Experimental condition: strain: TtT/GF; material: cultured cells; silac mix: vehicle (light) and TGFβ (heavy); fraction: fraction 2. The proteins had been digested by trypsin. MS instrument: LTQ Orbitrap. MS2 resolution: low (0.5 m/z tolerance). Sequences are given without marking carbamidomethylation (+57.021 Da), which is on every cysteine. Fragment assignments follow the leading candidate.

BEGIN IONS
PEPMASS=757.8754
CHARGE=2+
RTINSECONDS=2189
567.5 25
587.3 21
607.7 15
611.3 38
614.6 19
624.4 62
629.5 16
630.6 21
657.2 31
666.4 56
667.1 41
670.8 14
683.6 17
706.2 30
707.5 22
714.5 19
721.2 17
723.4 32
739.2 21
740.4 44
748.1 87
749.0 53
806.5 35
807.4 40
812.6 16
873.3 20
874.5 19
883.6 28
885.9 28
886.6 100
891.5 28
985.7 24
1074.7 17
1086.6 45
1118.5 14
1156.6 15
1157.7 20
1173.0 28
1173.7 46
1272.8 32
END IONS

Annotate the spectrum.
- y5, 567.5
- b6-H2O, 611.3
- y6, 624.4
- b6, 629.5
- y7, 723.4
- y8, 886.6
- b8, 891.5
- y9, 985.7
- y10, 1086.6
- b11, 1118.5
- y11, 1157.7
- y12, 1272.8

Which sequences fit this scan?
- NQDATVYVGGLDEK[+6.0201] (prob. 99%)

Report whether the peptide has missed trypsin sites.
There are none.

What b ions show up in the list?
b6, b8 and b11.

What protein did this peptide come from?
Splicing factor 3B subunit 4 (Sf3b4, Q8QZY9), residues 10 to 23.

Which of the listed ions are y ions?
y5, y6, y7, y8, y9, y10, y11 and y12.